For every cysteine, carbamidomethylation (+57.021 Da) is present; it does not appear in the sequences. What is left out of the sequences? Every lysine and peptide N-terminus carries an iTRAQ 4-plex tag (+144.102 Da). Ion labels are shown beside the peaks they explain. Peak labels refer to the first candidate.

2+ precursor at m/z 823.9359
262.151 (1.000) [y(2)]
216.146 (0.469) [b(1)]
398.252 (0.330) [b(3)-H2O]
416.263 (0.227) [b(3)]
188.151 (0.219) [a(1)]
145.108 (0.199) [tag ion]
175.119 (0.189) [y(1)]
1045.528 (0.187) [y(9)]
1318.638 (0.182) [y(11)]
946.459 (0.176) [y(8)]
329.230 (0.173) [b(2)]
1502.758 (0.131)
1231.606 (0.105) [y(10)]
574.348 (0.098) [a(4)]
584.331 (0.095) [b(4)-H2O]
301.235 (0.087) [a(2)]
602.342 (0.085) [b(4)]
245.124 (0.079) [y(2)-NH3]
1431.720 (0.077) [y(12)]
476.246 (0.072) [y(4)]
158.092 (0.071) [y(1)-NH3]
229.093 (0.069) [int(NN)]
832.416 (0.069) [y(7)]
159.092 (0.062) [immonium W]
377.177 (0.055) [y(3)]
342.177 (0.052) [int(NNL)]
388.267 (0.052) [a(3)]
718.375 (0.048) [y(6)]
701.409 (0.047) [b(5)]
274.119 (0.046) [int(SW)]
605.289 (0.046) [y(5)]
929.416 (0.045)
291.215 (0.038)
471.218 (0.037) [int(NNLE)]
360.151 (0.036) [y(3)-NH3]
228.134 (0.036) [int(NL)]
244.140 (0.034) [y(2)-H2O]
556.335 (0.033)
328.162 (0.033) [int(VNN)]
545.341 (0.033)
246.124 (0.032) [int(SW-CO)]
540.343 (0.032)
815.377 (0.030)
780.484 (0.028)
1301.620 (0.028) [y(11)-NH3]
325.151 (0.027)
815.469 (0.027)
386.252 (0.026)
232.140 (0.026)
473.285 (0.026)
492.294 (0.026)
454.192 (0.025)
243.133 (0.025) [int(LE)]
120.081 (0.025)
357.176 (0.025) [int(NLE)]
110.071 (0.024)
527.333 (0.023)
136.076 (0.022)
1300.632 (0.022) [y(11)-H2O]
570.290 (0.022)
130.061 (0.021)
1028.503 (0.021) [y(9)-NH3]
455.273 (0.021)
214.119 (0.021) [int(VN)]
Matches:
#1 AISWVNNLEVDSR	99%
Modified residues: only the fixed ones; Chemical formula: C69[13C]3H115N20[15N]O23; Calculated monoisotopic mass: 1645.8546 Da; Intensity explained: 88%; Bonds covered: 12 of 12; Species: Mus musculus; Peptide ends: one end was not made by the enzyme

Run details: Sampled organism(s): Mus musculus. Recorded for this sample: material: sperm; itraq mix: Cmtm4 knockout and wild type. Digest: trypsin. The instrument was Q Exactive.